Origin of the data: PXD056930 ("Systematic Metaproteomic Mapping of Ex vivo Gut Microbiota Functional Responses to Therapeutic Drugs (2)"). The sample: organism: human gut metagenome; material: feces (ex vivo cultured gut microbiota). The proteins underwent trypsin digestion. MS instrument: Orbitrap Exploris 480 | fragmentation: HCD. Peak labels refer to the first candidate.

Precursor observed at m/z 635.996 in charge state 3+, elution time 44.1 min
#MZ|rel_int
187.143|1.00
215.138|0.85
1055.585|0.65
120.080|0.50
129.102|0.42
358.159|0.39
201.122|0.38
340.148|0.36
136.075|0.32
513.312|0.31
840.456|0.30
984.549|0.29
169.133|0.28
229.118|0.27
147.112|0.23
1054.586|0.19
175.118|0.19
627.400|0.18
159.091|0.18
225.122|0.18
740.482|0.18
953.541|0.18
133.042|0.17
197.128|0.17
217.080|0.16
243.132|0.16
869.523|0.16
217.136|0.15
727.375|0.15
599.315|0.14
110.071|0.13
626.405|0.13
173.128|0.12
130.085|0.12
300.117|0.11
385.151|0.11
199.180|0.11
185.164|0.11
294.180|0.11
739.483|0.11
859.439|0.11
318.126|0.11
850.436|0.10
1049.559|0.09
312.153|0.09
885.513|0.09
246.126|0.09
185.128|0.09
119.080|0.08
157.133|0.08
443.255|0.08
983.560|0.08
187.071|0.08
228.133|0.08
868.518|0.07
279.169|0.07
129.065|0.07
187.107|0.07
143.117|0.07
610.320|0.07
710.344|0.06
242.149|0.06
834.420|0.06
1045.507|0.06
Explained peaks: 120.080 immonium F, 129.102 y1-H2O, 130.085 y1-NH3, 133.042 immonium C(cam), 147.112 y1, 215.138 a2, 225.122 b2-H2O, 243.132 b2, 385.151 b3-H2O, 1049.559 y10
ID: EIC[Carbamidomethyl]LVGNAGDEIAAFAKK
Certainty: low, 60%
Next best: QLSANQQSWLRHYFK - very low, 15%
Precursor neutral mass: 1904.966 Da